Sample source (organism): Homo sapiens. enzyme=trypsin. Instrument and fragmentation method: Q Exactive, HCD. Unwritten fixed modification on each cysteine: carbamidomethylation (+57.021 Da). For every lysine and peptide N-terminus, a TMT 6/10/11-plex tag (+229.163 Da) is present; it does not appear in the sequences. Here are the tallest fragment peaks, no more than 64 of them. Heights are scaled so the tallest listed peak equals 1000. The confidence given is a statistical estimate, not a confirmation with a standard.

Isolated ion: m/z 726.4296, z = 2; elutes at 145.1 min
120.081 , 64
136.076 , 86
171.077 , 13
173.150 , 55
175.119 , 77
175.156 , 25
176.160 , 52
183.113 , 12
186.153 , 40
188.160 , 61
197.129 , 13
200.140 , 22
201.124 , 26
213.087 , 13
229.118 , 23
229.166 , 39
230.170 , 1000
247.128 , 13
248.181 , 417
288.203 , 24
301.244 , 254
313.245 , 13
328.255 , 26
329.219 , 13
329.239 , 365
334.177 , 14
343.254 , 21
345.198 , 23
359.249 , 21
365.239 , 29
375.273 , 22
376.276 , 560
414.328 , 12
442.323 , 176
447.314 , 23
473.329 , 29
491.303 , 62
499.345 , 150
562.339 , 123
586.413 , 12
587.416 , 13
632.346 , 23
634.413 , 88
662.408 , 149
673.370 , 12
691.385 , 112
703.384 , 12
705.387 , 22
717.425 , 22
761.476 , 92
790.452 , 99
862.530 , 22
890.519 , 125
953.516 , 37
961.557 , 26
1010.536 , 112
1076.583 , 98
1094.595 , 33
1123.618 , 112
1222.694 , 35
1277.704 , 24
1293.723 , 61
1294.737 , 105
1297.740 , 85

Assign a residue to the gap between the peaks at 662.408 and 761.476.
Gap: 99.068 | Match: valine (V) | Residue mass: 99.068

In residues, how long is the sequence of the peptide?
The peptide has 9 residues.

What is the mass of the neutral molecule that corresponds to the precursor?
The calculation (m/z − 1.00728) × 2 returns 1450.845 Da.

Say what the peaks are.
230.170 -> tag ion | 376.276 -> y1 | 329.239 -> b1 | 301.244 -> a1 | 442.323 -> b2 | 499.345 -> b3 | 662.408 -> b4 | 890.519 -> b6 | 562.339 -> y3 | 1010.536 -> y7 | 1123.618 -> y8 | 691.385 -> y4 | 790.452 -> y5 | 1076.583 -> b8 | 761.476 -> b5 | 634.413 -> a4 | 136.076 -> Imm-Y | 491.303 -> y2 | 953.516 -> y6 | 961.557 -> b7 | 201.124 -> int(VE-CO) | 229.118 -> int(VE) | 862.530 -> a6 | 717.425 -> parent-H2O++ | 359.249 -> y1-NH3 | 334.177 -> int(LGY) | 414.328 -> a2 | 673.370 -> y4-H2O

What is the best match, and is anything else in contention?
1. VLGYVEADK - 0.99

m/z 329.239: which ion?
For m/z 329.239, the assignment is b1: the first residue (V), charge 1+.